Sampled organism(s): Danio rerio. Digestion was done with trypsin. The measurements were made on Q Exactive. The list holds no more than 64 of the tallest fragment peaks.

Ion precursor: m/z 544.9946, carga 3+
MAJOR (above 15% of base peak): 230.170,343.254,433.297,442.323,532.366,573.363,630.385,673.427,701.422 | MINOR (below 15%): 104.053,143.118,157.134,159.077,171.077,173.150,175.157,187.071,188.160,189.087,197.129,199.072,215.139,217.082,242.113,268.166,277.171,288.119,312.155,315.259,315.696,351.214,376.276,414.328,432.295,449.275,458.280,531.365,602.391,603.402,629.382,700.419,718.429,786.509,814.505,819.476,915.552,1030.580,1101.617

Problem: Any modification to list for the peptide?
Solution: Modified: yes (a TMT 6/10/11-plex tag on the N-terminus and a TMT 6/10/11-plex tag on K12).

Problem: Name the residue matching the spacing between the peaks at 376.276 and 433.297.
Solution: Spacing 57.021 -> glycine (G), residue mass 57.021.

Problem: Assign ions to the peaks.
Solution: 376.276 y1 +K(+229.16), 433.297 y2 +G, 532.366 y3 +V, 603.402 y4 +A, 718.429 y5 +D, 819.476 y6 +T, 343.254 b1 +(+229.16)-I, 442.323 b2 +V, 573.363 b3 +M, 630.385 b4 +G, 701.422 b5 +A, 814.505 b6 +I, 915.552 b7 +T, 1030.580 b8 +D, 1101.617 b9 +A, 700.419 y5-H2O, 315.259 a1, 414.328 a2, 602.391 a4, 673.427 a5, 786.509 a6, 159.077 DA-CO internal, 187.071 DA internal, 189.087 TD-CO internal, 197.129 IT-H2O internal, 199.072 TD-H2O internal, 215.139 IT internal, 217.082 TD internal, 288.119 TDA internal, 104.053 imm. M, 230.170 tag ion

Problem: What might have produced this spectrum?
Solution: (+229.16)-IVMGAITDAVGK(+229.16)
Estimated confidence: confident

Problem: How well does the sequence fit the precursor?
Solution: -4.1 ppm, based on a calculated m/z of 544.9968.

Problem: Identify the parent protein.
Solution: Hemoglobin, alpha adult 2 isoform X1 (hbaa2, A0AC58IQ12), residues 95 to 106.

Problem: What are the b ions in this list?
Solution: b1, b2, b3, b4, b5, b6, b7, b8 and b9.